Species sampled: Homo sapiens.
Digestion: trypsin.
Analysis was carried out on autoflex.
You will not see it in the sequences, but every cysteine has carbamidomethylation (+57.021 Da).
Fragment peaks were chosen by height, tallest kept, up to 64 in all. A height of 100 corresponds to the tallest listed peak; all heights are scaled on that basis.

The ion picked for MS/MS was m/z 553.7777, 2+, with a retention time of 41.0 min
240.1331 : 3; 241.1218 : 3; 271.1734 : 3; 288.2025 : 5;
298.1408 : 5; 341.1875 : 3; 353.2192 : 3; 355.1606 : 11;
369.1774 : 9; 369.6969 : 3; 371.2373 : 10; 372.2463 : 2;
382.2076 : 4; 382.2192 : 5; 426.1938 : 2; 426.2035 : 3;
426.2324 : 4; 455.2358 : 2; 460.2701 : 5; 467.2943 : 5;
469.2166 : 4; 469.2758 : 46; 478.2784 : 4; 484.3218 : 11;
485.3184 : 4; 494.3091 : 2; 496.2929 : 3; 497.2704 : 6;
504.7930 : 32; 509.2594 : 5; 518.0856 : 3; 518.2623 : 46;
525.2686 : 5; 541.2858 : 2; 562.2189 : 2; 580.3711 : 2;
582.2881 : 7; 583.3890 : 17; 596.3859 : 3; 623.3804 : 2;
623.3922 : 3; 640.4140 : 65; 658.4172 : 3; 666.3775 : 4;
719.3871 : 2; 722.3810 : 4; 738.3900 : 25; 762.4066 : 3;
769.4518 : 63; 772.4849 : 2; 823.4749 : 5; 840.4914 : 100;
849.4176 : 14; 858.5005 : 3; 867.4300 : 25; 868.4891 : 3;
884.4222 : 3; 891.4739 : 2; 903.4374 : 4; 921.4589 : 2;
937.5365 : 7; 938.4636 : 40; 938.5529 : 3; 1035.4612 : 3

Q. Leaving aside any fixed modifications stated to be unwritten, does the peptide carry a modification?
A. Yes, the peptide has phosphorylation on T8.

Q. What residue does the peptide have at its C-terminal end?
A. It is arginine (R).

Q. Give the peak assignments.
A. 840.4914 = y8-H3PO4; 640.4140 = y6-H3PO4; 769.4518 = y7-H3PO4; 518.2623 = y9^2; 469.2758 = y9-H3PO4^2; 938.4636 = y8; 504.7930 = p-H3PO4^2; 738.3900 = y6; 867.4300 = y7; 583.3890 = y5-H3PO4; 849.4176 = y7-H2O; 484.3218 = y4-H3PO4; 355.1606 = internal PAEG; 371.2373 = y3-H3PO4; 369.1774 = b4; 937.5365 = y9-H3PO4; 497.2704 = a6; 298.1408 = internal PAE; 509.2594 = y9-H2O^2; 288.2025 = y2; 525.2686 = b6; 469.2166 = y3; 240.1331 = b3; 271.1734 = y2-NH3; 341.1875 = y5^2; 369.6969 = y6^2; 426.1938 = b5

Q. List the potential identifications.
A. APAEGVLT[Phospho]LR
Match confidence: 99%

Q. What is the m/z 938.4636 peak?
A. For m/z 938.4636, the assignment is y8: the last 8 residues (AEGVLTLR), charge 1+.

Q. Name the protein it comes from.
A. Epidermal growth factor receptor kinase substrate 8-like protein 2 (EPS8L2, Q9H6S3), residues 296 to 305.

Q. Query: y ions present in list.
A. y2, y3, y5, y6, y7, y8 and y9.